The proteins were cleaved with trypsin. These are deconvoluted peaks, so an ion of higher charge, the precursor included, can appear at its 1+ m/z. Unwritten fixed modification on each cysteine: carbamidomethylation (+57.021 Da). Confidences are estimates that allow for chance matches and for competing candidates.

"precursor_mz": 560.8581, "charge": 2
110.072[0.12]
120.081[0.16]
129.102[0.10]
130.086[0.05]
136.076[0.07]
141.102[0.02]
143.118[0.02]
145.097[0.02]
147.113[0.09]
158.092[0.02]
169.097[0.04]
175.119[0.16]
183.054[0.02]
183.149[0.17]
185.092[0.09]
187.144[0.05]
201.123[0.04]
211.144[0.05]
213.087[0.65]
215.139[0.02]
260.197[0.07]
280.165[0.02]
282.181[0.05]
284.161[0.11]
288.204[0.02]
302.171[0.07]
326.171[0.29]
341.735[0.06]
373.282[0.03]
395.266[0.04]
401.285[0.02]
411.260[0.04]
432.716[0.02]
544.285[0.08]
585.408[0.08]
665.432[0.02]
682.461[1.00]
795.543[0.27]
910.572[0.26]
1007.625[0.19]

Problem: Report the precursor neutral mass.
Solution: The calculation (m/z − 1.00728) × 2 returns 1119.702 Da.

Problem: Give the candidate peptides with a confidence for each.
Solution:
1) IPDLPALLLR (almost certain, 99%)

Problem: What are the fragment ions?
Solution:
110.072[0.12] ?
120.081[0.16] ?
129.102[0.10] ?
130.086[0.05] ?
136.076[0.07] ?
141.102[0.02] int. PA-28
143.118[0.02] ?
145.097[0.02] ?
147.113[0.09] ?
158.092[0.02] y1-17
169.097[0.04] int. PA
175.119[0.16] y1
183.054[0.02] ?
183.149[0.17] a2
185.092[0.09] int. PD-28
187.144[0.05] ?
201.123[0.04] ?
211.144[0.05] b2
213.087[0.65] int. PD
215.139[0.02] ?
260.197[0.07] ?
280.165[0.02] ?
282.181[0.05] int. LPA
284.161[0.11] ?
288.204[0.02] y2
302.171[0.07] ?
326.171[0.29] b3
341.735[0.06] y6^2+
373.282[0.03] ?
395.266[0.04] int. LPAL
401.285[0.02] y3
411.260[0.04] ?
432.716[0.02] ?
544.285[0.08] ?
585.408[0.08] y5
665.432[0.02] y6-17
682.461[1.00] y6
795.543[0.27] y7
910.572[0.26] y8
1007.625[0.19] y9